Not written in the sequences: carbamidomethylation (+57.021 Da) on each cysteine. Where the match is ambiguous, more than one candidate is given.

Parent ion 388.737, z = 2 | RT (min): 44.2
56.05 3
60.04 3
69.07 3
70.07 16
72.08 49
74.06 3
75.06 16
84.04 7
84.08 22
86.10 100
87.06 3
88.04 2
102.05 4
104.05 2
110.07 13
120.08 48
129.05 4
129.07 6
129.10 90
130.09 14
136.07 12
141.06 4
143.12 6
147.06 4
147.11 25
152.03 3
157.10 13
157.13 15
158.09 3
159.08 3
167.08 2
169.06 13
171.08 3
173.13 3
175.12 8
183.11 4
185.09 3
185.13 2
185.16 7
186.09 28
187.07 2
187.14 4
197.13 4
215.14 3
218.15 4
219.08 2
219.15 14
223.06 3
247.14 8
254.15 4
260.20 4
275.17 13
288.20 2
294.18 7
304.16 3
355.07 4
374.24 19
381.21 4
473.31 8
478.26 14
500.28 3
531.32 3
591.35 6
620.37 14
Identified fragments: y1 147.11 | y2 218.15 | y3 275.17 | y4 374.24 | y5 473.31 | y6 620.37 | b2 157.10 | b3 304.16 | y1-NH3 130.09 | a2 129.10 | internal-GA 129.07 | internal-VF-CO 219.15 | internal-VF 247.14 | imm V 72.08 | imm K-NH3 84.08 | imm F 120.08
ID: GVFVVGAK
Certainty: very strong, 99%
Next best: -
Modifications: none
Formula: C37H61N9O9
Calculated monoisotopic mass: 775.4592 Da
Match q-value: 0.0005
Protein: 3-ketoacyl-CoA thiolase, mitochondrial (ACAA2, A0A0B4KJJ6)
Location: 6-13
Organism: Sparus aurata

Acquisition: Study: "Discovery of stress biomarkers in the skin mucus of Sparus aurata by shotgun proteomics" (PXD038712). Sample from Sparus aurata. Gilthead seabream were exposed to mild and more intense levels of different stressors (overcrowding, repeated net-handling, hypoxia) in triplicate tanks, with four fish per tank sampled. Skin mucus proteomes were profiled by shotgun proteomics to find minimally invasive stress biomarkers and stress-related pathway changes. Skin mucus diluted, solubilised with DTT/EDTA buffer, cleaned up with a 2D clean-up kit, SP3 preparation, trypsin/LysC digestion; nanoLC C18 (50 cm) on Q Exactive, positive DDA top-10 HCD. Experimental condition: material: skin mucus; treatment: hypoxia. Digestion enzyme: trypsin. Instrument for these spectra: Q Exactive.